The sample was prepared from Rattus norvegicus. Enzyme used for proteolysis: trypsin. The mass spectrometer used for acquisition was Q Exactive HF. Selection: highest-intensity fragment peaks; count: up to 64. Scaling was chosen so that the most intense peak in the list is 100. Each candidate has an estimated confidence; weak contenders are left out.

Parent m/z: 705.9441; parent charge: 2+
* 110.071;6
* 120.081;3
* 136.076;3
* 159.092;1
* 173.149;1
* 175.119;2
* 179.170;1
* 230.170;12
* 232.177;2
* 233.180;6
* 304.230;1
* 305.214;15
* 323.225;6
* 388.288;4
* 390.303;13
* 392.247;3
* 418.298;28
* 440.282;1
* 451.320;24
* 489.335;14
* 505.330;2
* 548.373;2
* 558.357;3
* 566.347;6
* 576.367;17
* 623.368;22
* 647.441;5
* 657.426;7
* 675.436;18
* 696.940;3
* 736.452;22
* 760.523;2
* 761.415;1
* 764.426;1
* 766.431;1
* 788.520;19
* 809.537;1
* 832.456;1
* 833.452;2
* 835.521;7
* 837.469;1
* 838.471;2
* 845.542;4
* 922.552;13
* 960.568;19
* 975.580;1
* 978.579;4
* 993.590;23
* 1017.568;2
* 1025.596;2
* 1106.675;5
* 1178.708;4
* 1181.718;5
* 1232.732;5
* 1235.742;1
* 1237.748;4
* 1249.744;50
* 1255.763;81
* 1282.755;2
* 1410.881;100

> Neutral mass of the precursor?
Take the m/z, subtract 1.00728, multiply what remains by 2, and you get 1409.874 Da.

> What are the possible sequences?
- [TMTpro]-IASVLGDK[TMTpro] (0.99)

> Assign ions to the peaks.
| m/z | ion |
|---|---|
| 305.214 | intact tag |
| 390.303 | a1 |
| 418.298 | b1 |
| 451.320 | y1 |
| 489.335 | b2 |
| 548.373 | a3 |
| 558.357 | b3-H2O |
| 566.347 | y2 |
| 576.367 | b3 |
| 623.368 | y3 |
| 647.441 | a4 |
| 657.426 | b4-H2O |
| 675.436 | b4 |
| 696.940 | precursor-H2O++ |
| 736.452 | y4 |
| 760.523 | a5 |
| 788.520 | b5 |
| 835.521 | y5 |
| 845.542 | b6 |
| 922.552 | y6 |
| 960.568 | b7 |
| 975.580 | y7-H2O |
| 993.590 | y7 |
| 1410.881 | precursor |